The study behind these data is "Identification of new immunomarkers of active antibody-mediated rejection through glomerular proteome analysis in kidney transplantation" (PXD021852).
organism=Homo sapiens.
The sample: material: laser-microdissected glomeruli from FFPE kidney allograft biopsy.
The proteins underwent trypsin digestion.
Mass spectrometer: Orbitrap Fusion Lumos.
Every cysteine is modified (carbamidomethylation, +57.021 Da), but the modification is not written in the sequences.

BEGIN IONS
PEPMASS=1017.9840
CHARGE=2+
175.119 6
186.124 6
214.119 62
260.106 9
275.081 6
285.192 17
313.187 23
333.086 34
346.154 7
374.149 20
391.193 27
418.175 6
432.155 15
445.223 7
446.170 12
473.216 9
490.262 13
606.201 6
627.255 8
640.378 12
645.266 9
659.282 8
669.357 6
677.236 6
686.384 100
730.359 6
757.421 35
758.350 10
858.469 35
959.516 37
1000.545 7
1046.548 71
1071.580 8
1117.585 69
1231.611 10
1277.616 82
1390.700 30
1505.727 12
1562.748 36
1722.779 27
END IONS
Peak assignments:
mz,ion
175.119,y1
391.193,y3
490.262,y4
686.384,y6
757.421,y7
858.469,y8
959.516,y9
1046.548,y10
1117.585,y11
1277.616,y12
1390.700,y13
1505.727,y14
1562.748,y15
1722.779,y16
214.119,b3
313.187,b4
473.216,b5
645.266,b7
758.350,b8
669.357,y6-NH3
627.255,b7-H2O
186.124,a3
285.192,a4
445.223,a5
730.359,a8
260.106,int(VC)
333.086,int(CGD)
432.155,int(VCGD)
446.170,int(CGDL)
Suggested sequence: GGVVCGDLCASTTAPVVS(fo)TR
Probability correct: 0.60
Also possible: GGVVCGDLCASTTAPVVST(fo)R (0.30)
The doubt is over which residue is modified.
Protein: Keratin, type II cuticular Hb6 (KRT86, O43790); Protein positions: 433-452; Protein's organism: Homo sapiens; Measured neutral mass: 2033.953 Da